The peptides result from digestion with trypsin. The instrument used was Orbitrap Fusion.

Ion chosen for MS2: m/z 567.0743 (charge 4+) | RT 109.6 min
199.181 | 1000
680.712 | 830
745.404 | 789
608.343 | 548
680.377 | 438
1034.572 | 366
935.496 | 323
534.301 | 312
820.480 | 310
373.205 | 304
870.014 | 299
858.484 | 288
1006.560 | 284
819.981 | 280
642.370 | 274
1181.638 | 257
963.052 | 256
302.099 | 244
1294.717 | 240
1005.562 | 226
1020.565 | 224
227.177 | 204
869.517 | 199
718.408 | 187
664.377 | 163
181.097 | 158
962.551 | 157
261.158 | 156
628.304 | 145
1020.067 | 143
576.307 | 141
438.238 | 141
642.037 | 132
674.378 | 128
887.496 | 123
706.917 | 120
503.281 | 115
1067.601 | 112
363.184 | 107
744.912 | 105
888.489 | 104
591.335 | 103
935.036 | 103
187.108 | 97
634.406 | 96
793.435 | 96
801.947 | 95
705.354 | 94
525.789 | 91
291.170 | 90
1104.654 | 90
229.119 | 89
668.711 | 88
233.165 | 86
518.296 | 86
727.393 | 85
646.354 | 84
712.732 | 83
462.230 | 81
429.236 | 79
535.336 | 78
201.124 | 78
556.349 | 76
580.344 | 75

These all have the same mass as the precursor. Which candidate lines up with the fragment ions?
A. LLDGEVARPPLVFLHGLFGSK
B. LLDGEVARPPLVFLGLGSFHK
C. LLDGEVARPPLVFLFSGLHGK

Answer: A
Looking at matched b and y ions, we get 15 for A, 12 for B and 13 for C.

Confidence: 0.99
Labelled peaks: 199.18 (a2) | 201.12 (int LD-CO) | 227.18 (b2) | 229.12 (int LD) | 291.17 (y3) | 302.10 (int DGE) | 373.21 (y7²⁺) | 438.24 (y4) | 503.28 (y9²⁺) | 534.30 (y5-NH3) | 608.34 (y6) | 642.04 (y18³⁺) | 642.37 (y18³⁺+i) | 680.38 (y19³⁺) | 680.71 (y19³⁺+i) | 727.39 (y7-H2O) | 745.40 (y7) | 819.98 (y15²⁺) | 820.48 (b15-H2O²⁺) | 858.48 (y8) | 869.52 (y16²⁺) | 870.01 (y16²⁺+i) | 962.55 (y18²⁺) | 963.05 (y18²⁺+i) | 1005.56 (y9) | 1006.56 (y9+i) | 1020.07 (y19²⁺) | 1020.57 (y19²⁺+i) | 1067.60 (y20-H2O²⁺)